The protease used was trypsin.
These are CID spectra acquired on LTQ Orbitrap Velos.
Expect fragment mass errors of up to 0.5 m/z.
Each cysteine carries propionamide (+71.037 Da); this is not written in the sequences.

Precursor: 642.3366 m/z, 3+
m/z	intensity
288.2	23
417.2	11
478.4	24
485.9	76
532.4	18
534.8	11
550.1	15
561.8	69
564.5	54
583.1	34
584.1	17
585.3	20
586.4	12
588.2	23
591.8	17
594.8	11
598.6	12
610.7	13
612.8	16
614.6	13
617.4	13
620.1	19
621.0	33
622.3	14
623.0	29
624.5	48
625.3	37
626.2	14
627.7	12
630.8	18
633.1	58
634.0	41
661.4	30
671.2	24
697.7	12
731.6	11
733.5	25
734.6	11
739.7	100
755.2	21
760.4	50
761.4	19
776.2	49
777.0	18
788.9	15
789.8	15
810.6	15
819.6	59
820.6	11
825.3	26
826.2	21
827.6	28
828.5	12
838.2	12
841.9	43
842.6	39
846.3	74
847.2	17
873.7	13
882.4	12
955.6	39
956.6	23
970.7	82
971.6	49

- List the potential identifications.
    YANVHNQKPLVEDELR (confidence 0.99)

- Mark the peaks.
  - 288.2: y2
- 417.2: y3
- 478.4: b8^2
- 485.9: y8^2
- 532.4: y4
- 550.1: y9^2
- 564.5: y14^3
- 585.3: b5
- 633.1: b11^2
- 661.4: y5
- 671.2: y11^2
- 697.7: b12^2
- 739.7: y12^2
- 755.2: b13^2
- 760.4: y6
- 761.4: y6+i
- 788.9: y13^2
- 819.6: b14^2
- 827.6: b7
- 828.5: b7+i
- 846.3: y14^2
- 873.7: y7
- 955.6: b8
- 956.6: b8+i
- 970.7: y8
- 971.6: y8+i

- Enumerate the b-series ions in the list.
  b5, b7, b8, b11, b12, b13 and b14.

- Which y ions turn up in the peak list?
  y2, y3, y4, y5, y6, y7, y8, y9, y11, y12, y13 and y14.

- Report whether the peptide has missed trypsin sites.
  There are none.

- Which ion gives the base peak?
  m/z 739.7 represents y12^2, namely the last 12 residues (HNQKPLVEDELR), charge 2+.